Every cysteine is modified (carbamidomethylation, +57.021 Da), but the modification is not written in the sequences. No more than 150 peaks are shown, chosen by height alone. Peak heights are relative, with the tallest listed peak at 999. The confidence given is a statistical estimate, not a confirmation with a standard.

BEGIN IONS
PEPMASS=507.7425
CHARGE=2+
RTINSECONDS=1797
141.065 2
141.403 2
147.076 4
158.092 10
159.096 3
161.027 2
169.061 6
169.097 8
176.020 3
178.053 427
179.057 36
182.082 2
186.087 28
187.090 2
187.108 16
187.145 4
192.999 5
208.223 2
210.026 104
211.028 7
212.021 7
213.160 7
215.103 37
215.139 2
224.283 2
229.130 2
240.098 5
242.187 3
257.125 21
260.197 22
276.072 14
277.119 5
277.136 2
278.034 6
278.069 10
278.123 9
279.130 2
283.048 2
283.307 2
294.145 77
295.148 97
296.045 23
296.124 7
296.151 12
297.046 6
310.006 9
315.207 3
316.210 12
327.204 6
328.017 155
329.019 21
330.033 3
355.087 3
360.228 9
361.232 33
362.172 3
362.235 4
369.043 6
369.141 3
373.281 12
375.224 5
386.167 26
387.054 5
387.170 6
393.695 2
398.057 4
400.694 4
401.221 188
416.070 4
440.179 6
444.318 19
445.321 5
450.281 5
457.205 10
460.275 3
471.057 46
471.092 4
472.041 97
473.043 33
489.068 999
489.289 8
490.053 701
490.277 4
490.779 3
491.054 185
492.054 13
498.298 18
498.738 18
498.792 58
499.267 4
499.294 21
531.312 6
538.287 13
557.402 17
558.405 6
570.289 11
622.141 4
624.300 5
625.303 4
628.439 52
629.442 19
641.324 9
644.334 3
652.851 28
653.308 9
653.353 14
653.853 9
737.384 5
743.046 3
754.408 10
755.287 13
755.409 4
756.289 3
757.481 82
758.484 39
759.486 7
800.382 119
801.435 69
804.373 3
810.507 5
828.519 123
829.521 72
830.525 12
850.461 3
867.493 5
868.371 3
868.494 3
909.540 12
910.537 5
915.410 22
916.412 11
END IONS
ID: VDFDYDIK
How sure: 0.90
Modifications: none
Calculated mass: 1013.4706 Da
Precursor error: -0.1 ppm
Intensity explained: 6%
Cleavages seen: 7 of 7
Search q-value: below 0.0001
Peak assignments: a2 at 187.108, b2 at 215.103, y2-H2O at 242.187, y2 at 260.197, b3 at 362.172, y3 at 375.224, y6^2+ at 400.694, p-H2O^2+ at 498.738, y4 at 538.287, y5 at 653.308, b6 at 755.287, b6 iso1 at 756.289, y6 at 800.382, b7 at 868.371, y7 at 915.410, y7 iso1 at 916.412

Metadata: Sampled organism(s): Staphylococcus aureus. Activity-based protein profiling was used to find active retaining glycosidases in methicillin-resistant Staphylococcus aureus as possible drug targets. Live USA300 JE2 cells were labelled with a cocktail of three biotinylated glycosidase probes or with DMSO vehicle, in three biological replicates, and the probe-bound proteins were enriched on streptavidin and identified by LC-MS/MS. Candidate enzymes were then tested by CRISPRi silencing for growth, biofilm formation and virulence. Recorded for this sample: strain: USA300 JE2; material: cells; medium: tryptic soy agar with 100 mM MgCl2; time: 24 h growth; extract: streptavidin enrichment of probe-labelled proteins. The sample was digested using trypsin. Fragmentation by CID; spectra measured on LTQ Orbitrap.